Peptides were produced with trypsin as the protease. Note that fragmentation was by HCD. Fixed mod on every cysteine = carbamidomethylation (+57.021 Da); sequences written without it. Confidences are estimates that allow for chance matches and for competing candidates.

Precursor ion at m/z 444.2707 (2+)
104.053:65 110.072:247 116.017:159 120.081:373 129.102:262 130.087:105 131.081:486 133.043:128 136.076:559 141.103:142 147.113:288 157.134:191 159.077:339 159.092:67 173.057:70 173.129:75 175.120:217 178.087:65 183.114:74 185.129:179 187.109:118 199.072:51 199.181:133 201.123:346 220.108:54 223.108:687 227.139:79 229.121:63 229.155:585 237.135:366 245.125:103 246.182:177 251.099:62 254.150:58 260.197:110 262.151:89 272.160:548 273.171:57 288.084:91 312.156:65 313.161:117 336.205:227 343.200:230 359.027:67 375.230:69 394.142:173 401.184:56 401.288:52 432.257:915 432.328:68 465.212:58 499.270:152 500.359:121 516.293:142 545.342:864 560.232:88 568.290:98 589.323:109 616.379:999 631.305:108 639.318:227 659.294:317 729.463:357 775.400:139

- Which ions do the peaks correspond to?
  - 131.081: a2
- 159.077: b2
- 175.120: y1
- 245.125: y2-NH3
- 254.150: b3-H2O
- 262.151: y2
- 272.160: b3
- 273.171: y5^2
- 343.200: b4
- 375.230: y3
- 432.257: y4
- 545.342: y5
- 616.379: y6
- 729.463: y7

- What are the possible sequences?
  SALAIGISR, firm, 99%

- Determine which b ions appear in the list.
  b2, b3 and b4.

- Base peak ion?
  Assignment for m/z 616.379: y6, i.e. the last 6 residues (AIGISR), charge 1+.